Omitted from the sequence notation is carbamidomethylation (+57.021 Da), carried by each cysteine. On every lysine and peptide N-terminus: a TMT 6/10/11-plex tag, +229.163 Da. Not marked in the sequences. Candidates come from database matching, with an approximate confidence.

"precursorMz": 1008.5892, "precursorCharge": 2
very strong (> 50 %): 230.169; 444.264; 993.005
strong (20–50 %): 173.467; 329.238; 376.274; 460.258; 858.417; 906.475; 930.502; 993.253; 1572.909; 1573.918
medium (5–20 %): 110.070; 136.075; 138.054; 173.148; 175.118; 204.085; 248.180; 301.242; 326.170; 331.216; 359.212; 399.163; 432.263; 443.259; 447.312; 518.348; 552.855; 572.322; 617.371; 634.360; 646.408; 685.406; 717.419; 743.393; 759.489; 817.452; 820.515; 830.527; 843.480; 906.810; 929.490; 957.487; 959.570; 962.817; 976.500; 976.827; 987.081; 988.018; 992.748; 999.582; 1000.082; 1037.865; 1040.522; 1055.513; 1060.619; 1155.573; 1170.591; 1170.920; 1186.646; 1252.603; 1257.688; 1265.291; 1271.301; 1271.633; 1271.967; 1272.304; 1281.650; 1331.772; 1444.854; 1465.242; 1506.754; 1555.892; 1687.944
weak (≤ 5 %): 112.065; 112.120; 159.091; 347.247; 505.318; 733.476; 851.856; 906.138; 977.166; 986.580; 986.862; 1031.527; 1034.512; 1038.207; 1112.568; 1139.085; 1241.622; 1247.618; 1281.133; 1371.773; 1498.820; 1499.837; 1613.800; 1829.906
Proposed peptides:
1) VN(+0.98)QIGTLTEAIQAAK - 99%
Theoretical neutral mass: 2015.1669 Da
Explained intensity: 37%
Bond coverage: 13 of 14
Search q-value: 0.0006
Organism: Chaetomium thermophilum
Precursor neutral mass: 2015.164 Da
Order not fixed by the main ion series: G5-T6
Fragment ions: 230.169 (cleaved tag); 301.242 (a1); 329.238 (b1); 376.274 (y1); 444.264 (b2); 447.312 (y2); 518.348 (y3); 572.322 (b3); 646.408 (y4); 685.406 (b4); 759.489 (y5); 830.527 (y6); 843.480 (b6); 959.570 (y7); 999.582 (precursor-H2O++); 1000.082 (precursor-NH3++); 1060.619 (y8); 1186.646 (b9); 1257.688 (b10); 1331.772 (y11); 1444.854 (y12); 1498.820 (b12); 1555.892 (y13-NH3); 1572.909 (y13); 1573.918 (y13 iso1); 1687.944 (y14)

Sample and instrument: Organism: Thermochaetoides thermophila. Sample conditions: strain: CGMCC 3.17990; material: mycelium; medium: CCM medium; time: 3 days growth; temperature: 30, 50 and 55 °C mixed in one TMT set; fraction: 7. Digest: trypsin. Setup: Q Exactive Plus, HCD.